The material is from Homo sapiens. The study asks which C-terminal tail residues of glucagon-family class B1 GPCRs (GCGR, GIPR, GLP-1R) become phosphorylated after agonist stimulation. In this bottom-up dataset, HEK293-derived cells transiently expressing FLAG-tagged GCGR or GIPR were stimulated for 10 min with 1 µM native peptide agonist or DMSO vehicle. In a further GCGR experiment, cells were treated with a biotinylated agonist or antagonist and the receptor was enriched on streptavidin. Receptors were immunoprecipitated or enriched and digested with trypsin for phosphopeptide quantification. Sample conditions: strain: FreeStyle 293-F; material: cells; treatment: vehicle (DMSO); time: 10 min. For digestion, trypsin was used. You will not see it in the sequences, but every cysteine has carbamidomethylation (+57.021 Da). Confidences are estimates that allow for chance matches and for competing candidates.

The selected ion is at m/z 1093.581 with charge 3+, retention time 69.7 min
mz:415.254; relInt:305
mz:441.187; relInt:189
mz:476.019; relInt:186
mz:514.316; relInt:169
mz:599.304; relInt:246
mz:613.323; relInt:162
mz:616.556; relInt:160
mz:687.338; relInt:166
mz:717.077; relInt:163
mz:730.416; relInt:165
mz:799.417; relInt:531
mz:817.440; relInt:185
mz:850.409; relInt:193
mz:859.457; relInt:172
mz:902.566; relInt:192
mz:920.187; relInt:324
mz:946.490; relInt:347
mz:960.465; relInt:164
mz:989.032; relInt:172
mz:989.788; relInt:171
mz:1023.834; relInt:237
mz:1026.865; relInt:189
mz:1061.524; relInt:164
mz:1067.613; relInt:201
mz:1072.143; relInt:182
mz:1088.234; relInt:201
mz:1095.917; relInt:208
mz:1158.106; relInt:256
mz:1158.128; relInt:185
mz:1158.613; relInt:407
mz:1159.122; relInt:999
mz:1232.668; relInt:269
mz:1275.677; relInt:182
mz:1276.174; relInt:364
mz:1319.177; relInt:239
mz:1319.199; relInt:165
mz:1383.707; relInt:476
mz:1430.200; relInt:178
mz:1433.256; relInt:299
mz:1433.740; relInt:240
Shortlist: {"ISTLVESSFPSNLGAGLRPPGFDPYLQFLR": "about even"}
Fragment annotation: b8-H2O 799.417, b9-H2O 946.490, b4 415.254, b8 817.440, y21²⁺ 1158.128, b5 514.316